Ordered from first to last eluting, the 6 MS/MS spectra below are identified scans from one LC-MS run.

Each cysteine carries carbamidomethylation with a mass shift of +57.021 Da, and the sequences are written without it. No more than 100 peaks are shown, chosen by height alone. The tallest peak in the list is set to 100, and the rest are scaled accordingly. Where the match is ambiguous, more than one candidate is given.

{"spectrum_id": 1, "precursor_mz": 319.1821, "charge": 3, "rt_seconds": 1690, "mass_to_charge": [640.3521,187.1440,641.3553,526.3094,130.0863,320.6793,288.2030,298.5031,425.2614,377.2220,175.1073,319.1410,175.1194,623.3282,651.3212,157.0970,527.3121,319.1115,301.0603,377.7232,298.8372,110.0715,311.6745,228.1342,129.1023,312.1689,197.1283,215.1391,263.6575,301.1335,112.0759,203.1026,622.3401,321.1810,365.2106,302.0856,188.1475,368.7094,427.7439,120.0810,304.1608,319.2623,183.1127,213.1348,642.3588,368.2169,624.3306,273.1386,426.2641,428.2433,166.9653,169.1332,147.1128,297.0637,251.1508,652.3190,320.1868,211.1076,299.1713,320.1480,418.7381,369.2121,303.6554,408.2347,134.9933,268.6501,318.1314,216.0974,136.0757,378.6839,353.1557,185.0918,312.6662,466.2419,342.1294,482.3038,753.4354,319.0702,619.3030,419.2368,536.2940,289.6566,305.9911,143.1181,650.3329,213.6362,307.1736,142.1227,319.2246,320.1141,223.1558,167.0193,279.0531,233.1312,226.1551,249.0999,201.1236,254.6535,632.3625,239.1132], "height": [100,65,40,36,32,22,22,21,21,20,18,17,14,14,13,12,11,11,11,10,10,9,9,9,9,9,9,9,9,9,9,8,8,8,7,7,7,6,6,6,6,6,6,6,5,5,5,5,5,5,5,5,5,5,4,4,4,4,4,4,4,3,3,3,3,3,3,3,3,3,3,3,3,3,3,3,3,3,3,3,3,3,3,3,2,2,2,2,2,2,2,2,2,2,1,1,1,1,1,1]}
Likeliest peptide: TTINTHLR (very high)
Molecular formula: C40H70N14O13
Bond coverage: 7 of 7
Labelled peaks:
- 175.1194: y1+
- 288.2030: y2+
- 425.2614: y3+
- 213.1348: y3++
- 526.3094: y4+
- 263.6575: y4++
- 640.3521: y5+
- 753.4354: y6+
- 377.2220: y6++
- 427.7439: y7++
- 203.1026: b2+
- 408.2347: y3-NH3+
- 254.6535: y4-H2O++
- 622.3401: y5-H2O+
- 623.3282: y5-NH3+
- 311.6745: y5-H2O++
- 312.1689: y5-NH3++
- 368.2169: y6-H2O++
- 368.7094: y6-NH3++
- 418.7381: y7-H2O++
- 185.0918: b2-H2O+
- 175.1073: a2+
- 187.1440: int TI-CO
- 197.1283: int TI-H2O
- 215.1391: int TI
- 216.0974: int NT
- 223.1558: int HL-CO
- 228.1342: int IN
- 239.1132: int TH
- 251.1508: int HL
- 353.1557: int NTH
- 466.2419: int INTH
- 110.0715: Imm-H
- 188.1475: int TI-CO 13C
- 213.6362: y3++ 13C
- 369.2121: y6-NH3++ 13C
- 377.7232: y6++ 13C
- 419.2368: y7-H2O++ 13C
- 426.2641: y3+ 13C
- 428.2433: y7++ 13C
- 527.3121: y4+ 13C
- 624.3306: y5-NH3+ 13C
- 641.3553: y5+ 13C
- 642.3588: y5+ 13C2

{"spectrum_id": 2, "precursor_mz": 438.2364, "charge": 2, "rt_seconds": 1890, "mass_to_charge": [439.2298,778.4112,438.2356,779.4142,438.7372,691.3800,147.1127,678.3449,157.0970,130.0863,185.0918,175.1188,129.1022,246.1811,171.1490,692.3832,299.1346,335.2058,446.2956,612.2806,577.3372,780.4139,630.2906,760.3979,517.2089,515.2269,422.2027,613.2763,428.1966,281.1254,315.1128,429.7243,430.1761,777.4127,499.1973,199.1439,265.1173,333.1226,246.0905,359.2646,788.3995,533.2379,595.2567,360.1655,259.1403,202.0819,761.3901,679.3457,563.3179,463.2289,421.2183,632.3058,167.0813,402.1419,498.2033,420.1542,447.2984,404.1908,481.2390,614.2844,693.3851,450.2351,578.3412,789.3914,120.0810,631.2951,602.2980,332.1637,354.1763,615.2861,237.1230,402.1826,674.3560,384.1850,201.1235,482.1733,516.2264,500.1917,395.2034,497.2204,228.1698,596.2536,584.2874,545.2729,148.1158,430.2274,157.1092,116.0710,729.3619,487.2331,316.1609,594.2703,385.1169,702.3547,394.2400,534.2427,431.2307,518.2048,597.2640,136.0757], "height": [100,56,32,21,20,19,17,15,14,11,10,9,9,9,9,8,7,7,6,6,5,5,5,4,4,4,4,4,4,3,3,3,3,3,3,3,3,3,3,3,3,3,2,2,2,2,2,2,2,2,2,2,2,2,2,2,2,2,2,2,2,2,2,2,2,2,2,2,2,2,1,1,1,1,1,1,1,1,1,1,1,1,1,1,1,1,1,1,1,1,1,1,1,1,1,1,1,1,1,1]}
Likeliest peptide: PSNMSLVK (very high)
Molecular formula: C37H66N10O12S
Bond coverage: 7 of 7
Labelled peaks:
- 147.1127: y1+
- 246.1811: y2+
- 359.2646: y3+
- 446.2956: y4+
- 577.3372: y5+
- 691.3800: y6+
- 778.4112: y7+
- 185.0918: b2+
- 299.1346: b3+
- 430.1761: b4+
- 517.2089: b5+
- 630.2906: b6+
- 729.3619: b7+
- 129.1022: y1-H2O+
- 130.0863: y1-NH3+
- 228.1698: y2-H2O+
- 674.3560: y6-NH3+
- 760.3979: y7-H2O+
- 761.3901: y7-NH3+
- 167.0813: b2-H2O+
- 281.1254: b3-H2O+
- 499.1973: b5-H2O+
- 612.2806: b6-H2O+
- 157.0970: a2+
- 402.1826: a4+
- 602.2980: a6+
- 429.7243: precursor-NH3++
- 438.2356: precursor++
- 201.1235: int SL
- 202.0819: int SN
- 246.0905: int NM
- 315.1128: int SNM-H2O
- 332.1637: int MSL
- 333.1226: int SNM
- 420.1542: int SNMS
- 431.2307: int MSLV
- 148.1158: y1+ 13C
- 430.2274: precursor-NH3++ 13C
- 438.7372: precursor++ 13C
- 447.2984: y4+ 13C
- 578.3412: y5+ 13C
- 631.2951: b6+ 13C
- 692.3832: y6+ 13C
- 693.3851: y6+ 13C2
- 779.4142: y7+ 13C
- 780.4139: y7+ 13C2

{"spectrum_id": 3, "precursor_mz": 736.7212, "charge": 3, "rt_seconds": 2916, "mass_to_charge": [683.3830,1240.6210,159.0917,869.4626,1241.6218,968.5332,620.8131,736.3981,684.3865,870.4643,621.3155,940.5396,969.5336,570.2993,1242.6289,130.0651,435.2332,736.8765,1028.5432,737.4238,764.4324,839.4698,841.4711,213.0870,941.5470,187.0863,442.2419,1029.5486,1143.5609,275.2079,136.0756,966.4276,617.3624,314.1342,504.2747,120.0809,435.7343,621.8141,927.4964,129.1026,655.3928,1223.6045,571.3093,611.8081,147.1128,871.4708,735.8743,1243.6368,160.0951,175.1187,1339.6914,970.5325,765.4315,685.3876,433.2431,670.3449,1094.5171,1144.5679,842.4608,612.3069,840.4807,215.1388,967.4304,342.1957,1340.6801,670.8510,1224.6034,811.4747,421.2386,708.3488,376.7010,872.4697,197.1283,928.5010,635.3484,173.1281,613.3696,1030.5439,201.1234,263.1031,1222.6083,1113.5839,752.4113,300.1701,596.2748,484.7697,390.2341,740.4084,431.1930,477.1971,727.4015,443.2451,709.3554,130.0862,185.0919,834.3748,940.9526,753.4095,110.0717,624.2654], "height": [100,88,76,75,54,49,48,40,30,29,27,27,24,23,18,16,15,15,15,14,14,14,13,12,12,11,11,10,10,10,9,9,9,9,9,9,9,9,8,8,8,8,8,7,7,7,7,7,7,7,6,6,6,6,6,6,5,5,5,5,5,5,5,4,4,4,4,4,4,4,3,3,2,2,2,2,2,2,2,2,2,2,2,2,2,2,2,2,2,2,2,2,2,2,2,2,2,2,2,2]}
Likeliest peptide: RVADQLWVPDTYFLNDKK (very high)
Molecular formula: C102H154N26O29
Bond coverage: 14 of 17
Labelled peaks:
- 147.1128: y1+
- 275.2079: y2+
- 390.2341: y3+
- 504.2747: y4+
- 617.3624: y5+
- 764.4324: y6+
- 927.4964: y7+
- 1028.5432: y8+
- 1143.5609: y9+
- 1240.6210: y10+
- 620.8131: y10++
- 1339.6914: y11+
- 670.3449: y11++
- 442.2419: b4+
- 570.2993: b5+
- 683.3830: b6+
- 342.1957: b6++
- 869.4626: b7+
- 435.2332: b7++
- 968.5332: b8+
- 484.7697: b8++
- 129.1026: y1-H2O+
- 130.0862: y1-NH3+
- 1222.6083: y10-H2O+
- 1223.6045: y10-NH3+
- 611.8081: y10-H2O++
- 120.0809: b2-NH3++
- 655.3928: a6+
- 841.4711: a7+
- 940.5396: a8+
- 185.0919: int PD-CO
- 197.1283: int VP
- 213.0870: int PD
- 300.1701: int LW
- 314.1342: int PDT
- 477.1971: int PDTY
- 624.2654: int PDTYF
- 136.0756: Imm-Y
- 159.0917: Imm-W
- 160.0951: Imm-W 13C
- 435.7343: b7++ 13C
- 443.2451: b4+ 13C
- 612.3069: y10-H2O++ 13C
- 621.3155: y10++ 13C
- 621.8141: y10++ 13C2
- 670.8510: y11++ 13C
- 684.3865: b6+ 13C
- 685.3876: b6+ 13C2
- 765.4315: y6+ 13C
- 870.4643: b7+ 13C
- 871.4708: b7+ 13C2
- 872.4697: b7+ 13C3
- 928.5010: y7+ 13C
- 941.5470: a8+ 13C
- 969.5336: b8+ 13C
- 970.5325: b8+ 13C2
- 1029.5486: y8+ 13C
- 1030.5439: y8+ 13C2
- 1144.5679: y9+ 13C
- 1224.6034: y10-NH3+ 13C
- 1241.6218: y10+ 13C
- 1242.6289: y10+ 13C2
- 1243.6368: y10+ 13C3

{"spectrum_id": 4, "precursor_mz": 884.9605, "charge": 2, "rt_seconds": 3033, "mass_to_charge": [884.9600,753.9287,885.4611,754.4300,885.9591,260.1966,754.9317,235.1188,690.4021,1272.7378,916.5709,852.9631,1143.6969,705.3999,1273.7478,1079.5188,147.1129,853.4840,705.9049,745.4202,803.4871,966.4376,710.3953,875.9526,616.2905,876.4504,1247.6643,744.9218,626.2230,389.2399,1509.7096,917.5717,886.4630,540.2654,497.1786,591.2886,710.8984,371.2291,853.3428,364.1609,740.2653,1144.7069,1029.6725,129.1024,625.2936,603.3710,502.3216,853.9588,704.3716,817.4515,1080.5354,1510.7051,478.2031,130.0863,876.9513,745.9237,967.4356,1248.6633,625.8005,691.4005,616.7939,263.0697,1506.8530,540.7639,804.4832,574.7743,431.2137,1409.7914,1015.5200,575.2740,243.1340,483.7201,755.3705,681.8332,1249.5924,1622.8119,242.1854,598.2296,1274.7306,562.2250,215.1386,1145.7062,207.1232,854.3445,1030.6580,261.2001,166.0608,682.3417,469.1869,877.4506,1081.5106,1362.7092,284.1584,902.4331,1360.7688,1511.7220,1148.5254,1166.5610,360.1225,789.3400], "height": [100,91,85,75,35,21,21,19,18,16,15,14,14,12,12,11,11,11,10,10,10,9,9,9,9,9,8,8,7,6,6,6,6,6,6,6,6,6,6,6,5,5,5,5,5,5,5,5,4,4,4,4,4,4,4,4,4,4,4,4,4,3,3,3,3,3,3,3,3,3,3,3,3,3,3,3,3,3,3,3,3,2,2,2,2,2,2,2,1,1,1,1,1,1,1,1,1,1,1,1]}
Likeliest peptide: M(ox)DPHENILLSTLEIK (very high)
Molecular formula: C77H129N19O26S
Bond coverage: 13 of 14
Labelled peaks:
- 147.1129: y1+
- 260.1966: y2+
- 389.2399: y3+
- 502.3216: y4+
- 603.3710: y5+
- 690.4021: y6+
- 803.4871: y7+
- 916.5709: y8+
- 1143.6969: y10+
- 1272.7378: y11+
- 1409.7914: y12+
- 705.3999: y12++
- 1506.8530: y13+
- 753.9287: y13++
- 263.0697: b2+
- 360.1225: b3+
- 497.1786: b4+
- 626.2230: b5+
- 740.2653: b6+
- 853.3428: b7+
- 966.4376: b8+
- 483.7201: b8++
- 1079.5188: b9+
- 540.2654: b9++
- 1166.5610: b10+
- 1509.7096: b13+
- 755.3705: b13++
- 1622.8119: b14+
- 129.1024: y1-H2O+
- 130.0863: y1-NH3+
- 242.1854: y2-H2O+
- 371.2291: y3-H2O+
- 744.9218: y13-H2O++
- 745.4202: y13-NH3++
- 562.2250: b5-CH4SO+
- 902.4331: b8-CH4SO+
- 1015.5200: b9-CH4SO+
- 574.7743: b10-H2O++
- 1249.5924: b11-H2O+
- 625.2936: b11-H2O++
- 681.8332: b12-H2O++
- 469.1869: a4+
- 598.2296: a5+
- 852.9631: precursor-CH4SO++
- 875.9526: precursor-H2O++
- 884.9600: precursor++
- 207.1232: int PH-CO
- 215.1386: int TL
- 235.1188: int PH
- 243.1340: int LE
- 364.1609: int PHE
- 431.2137: int STLE
- 478.2031: int PHEN
- 591.2886: int PHENI
- 704.3716: int PHENIL
- 261.2001: y2+ 13C
- 540.7639: b9++ 13C
- 575.2740: b10-H2O++ 13C
- 625.8005: b11-H2O++ 13C
- 691.4005: y6+ 13C
- 705.9049: y12++ 13C
- 745.9237: y13-NH3++ 13C
- 754.4300: y13++ 13C
- 754.9317: y13++ 13C2
- 804.4832: y7+ 13C
- 854.3445: b7+ 13C
- 876.4504: precursor-H2O++ 13C
- 876.9513: precursor-H2O++ 13C2
- 877.4506: precursor-H2O++ 13C3
- 885.4611: precursor++ 13C
- 885.9591: precursor++ 13C2
- 886.4630: precursor++ 13C3
- 917.5717: y8+ 13C
- 967.4356: b8+ 13C
- 1144.7069: y10+ 13C
- 1145.7062: y10+ 13C2
- 1273.7478: y11+ 13C
- 1510.7051: b13+ 13C

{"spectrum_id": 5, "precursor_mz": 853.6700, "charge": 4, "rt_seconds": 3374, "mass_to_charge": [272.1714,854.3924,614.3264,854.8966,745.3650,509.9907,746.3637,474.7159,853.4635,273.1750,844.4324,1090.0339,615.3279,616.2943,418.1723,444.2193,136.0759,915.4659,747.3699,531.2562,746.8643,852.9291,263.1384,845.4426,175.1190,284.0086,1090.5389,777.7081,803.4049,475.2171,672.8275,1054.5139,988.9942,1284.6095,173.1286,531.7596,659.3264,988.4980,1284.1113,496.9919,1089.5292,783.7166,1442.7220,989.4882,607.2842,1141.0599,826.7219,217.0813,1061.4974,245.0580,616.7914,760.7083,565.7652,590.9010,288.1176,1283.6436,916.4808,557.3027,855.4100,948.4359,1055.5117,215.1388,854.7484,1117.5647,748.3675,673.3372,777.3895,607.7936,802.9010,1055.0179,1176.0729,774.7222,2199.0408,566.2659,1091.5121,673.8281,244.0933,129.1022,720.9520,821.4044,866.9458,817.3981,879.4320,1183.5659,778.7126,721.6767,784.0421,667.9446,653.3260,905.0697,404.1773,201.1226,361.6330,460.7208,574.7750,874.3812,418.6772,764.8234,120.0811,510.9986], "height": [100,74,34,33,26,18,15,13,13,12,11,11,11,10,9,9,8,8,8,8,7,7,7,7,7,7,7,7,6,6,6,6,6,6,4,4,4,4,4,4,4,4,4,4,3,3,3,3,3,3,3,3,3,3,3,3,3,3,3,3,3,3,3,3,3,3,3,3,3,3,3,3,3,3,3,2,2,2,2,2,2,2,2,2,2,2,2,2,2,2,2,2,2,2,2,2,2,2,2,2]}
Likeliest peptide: MDPHENILLSTLEIKNEMATSEAVMGLGDPR (high)
Molecular formula: C144H239N39O50S3
Bond coverage: 11 of 30
Labelled peaks:
- 175.1190: y1+
- 272.1714: y2+
- 444.2193: y4+
- 557.3027: y5+
- 614.3264: y6+
- 745.3650: y7+
- 844.4324: y8+
- 915.4659: y9+
- 783.7166: y22+++
- 821.4044: y23+++
- 1141.0599: b20++
- 607.7936: y12-H2O++
- 1176.0729: b21-NH3++
- 173.1286: int LS-CO
- 201.1226: int LS
- 215.1388: int TL
- 217.0813: int SE
- 244.0933: int EN
- 288.1176: int SEA
- 273.1750: y2+ 13C
- 615.3279: y6+ 13C
- 746.3637: y7+ 13C
- 747.3699: y7+ 13C2
- 748.3675: y7+ 13C3
- 845.4426: y8+ 13C

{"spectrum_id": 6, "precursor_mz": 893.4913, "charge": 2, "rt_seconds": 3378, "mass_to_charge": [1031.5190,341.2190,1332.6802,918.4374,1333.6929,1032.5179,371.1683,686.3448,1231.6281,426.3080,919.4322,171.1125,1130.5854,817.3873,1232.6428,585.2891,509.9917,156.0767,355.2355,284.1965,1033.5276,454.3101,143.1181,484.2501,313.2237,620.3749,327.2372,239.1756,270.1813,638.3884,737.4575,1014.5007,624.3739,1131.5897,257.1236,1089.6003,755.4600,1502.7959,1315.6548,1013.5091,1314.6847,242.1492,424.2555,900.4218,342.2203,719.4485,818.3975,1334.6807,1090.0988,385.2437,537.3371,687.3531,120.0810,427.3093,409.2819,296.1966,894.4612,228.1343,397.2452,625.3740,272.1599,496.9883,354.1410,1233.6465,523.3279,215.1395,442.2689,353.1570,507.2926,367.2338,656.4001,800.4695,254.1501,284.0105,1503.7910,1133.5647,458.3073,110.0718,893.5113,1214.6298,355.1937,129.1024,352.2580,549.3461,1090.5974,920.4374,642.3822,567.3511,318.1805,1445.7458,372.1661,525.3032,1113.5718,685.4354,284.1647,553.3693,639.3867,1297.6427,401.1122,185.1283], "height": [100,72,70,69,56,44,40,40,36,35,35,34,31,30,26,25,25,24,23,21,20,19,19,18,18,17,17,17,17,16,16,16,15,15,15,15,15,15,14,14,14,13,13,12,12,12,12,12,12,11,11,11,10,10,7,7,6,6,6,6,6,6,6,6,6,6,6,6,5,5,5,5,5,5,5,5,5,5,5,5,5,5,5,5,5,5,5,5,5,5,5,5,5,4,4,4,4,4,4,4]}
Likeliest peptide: VALGITTVLTMTTINTH (very high)
Molecular formula: C78H136N20O25S
Bond coverage: 15 of 16
Labelled peaks:
- 156.0767: y1+
- 257.1236: y2+
- 371.1683: y3+
- 484.2501: y4+
- 585.2891: y5+
- 686.3448: y6+
- 817.3873: y7+
- 918.4374: y8+
- 1031.5190: y9+
- 1130.5854: y10+
- 1231.6281: y11+
- 1332.6802: y12+
- 1445.7458: y13+
- 1502.7959: y14+
- 171.1125: b2+
- 284.1965: b3+
- 341.2190: b4+
- 454.3101: b5+
- 656.4001: b7+
- 755.4600: b8+
- 353.1570: y3-H2O+
- 354.1410: y3-NH3+
- 900.4218: y8-H2O+
- 1013.5091: y9-H2O+
- 1014.5007: y9-NH3+
- 1113.5718: y10-NH3+
- 1214.6298: y11-NH3+
- 1314.6847: y12-H2O+
- 1315.6548: y12-NH3+
- 537.3371: b6-H2O+
- 638.3884: b7-H2O+
- 737.4575: b8-H2O+
- 143.1181: a2+
- 313.2237: a4+
- 426.3080: a5+
- 185.1283: int AL
- 215.1395: int IT
- 228.1343: int IN
- 242.1492: int ALG
- 254.1501: int GIT-H2O
- 272.1599: int GIT
- 355.2355: int ALGI
- 385.2437: int LGIT
- 110.0718: Imm-H
- 342.2203: b4+ 13C
- 427.3093: a5+ 13C
- 639.3867: b7-H2O+ 13C
- 687.3531: y6+ 13C
- 818.3975: y7+ 13C
- 1032.5179: y9+ 13C
- 1033.5276: y9+ 13C2
- 1131.5897: y10+ 13C
- 1333.6929: y12+ 13C
- 1503.7910: y14+ 13C

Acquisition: Sampled organism(s): Homo sapiens. Fragmentation used: HCD.